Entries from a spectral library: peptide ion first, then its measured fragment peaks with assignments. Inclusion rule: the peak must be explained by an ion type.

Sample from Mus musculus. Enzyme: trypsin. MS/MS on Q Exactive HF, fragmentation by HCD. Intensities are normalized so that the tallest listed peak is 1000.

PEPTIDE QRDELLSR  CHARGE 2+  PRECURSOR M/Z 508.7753
- m/z 158.092 | int 261 | ion y1-NH3
- m/z 175.118 | int 1000 | ion y1
- m/z 245.123 | int 194 | ion y2-NH3
- m/z 262.150 | int 182 | ion y2
- m/z 268.139 | int 129 | ion b2-NH3
- m/z 375.235 | int 181 | ion y3
- m/z 400.195 | int 122 | ion b3
- m/z 488.318 | int 205 | ion y4
- m/z 499.771 | int 515 | ion precursor-H2O++
- m/z 500.266 | int 457 | ion precursor-NH3++
- m/z 501.240 | int 121 | ion a4
- m/z 529.234 | int 237 | ion b4
- m/z 617.361 | int 191 | ion y5
- m/z 642.320 | int 229 | ion b5
- m/z 727.409 | int 117 | ion a6
- m/z 732.383 | int 292 | ion y6
- m/z 755.399 | int 122 | ion b6
- m/z 842.426 | int 88 | ion b7
Certainty: 99%